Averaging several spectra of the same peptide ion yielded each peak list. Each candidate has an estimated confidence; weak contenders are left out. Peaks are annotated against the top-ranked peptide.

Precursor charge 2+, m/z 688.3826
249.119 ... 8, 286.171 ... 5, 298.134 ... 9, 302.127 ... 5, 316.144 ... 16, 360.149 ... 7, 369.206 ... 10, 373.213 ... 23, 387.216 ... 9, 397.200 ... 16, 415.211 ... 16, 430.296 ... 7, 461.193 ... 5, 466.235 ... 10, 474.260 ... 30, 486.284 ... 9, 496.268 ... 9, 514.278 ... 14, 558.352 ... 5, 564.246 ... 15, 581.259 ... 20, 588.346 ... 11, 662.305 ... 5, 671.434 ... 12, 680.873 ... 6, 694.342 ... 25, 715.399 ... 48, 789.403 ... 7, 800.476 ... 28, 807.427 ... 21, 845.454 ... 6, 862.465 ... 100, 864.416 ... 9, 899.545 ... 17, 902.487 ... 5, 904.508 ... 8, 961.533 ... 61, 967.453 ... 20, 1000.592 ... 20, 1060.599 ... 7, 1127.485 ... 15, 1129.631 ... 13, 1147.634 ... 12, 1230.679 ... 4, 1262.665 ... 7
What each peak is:
y_3 +PTR: 373.213
y_4 +T: 474.260
y_6 +QL: 715.399
y_7 +F: 862.465
y_8 +V: 961.533
y_9 +V: 1060.599
y_10 +S: 1147.634
y_11 +D: 1262.665
b_3 +LDS: 316.144
b_4 +V: 415.211
b_5 +V: 514.278
b_7 +FQ: 789.403
b_8 +L: 902.487
y_10-H2O: 1129.631
b_3-H2O: 298.134
b_4-H2O: 397.200
b_5-H2O: 496.268
a_4: 387.216
a_5: 486.284
int. SVV: 286.171
int. DSV: 302.127
Top hit: LDSVVFQLTPTR (prob. 0.99)
Calculated monoisotopic mass: 1374.7507 Da
Intensity explained: 59%
Backbone bonds with an ion: 9 of 11

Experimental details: Sample from Zea mays. Acquired with CID fragmentation.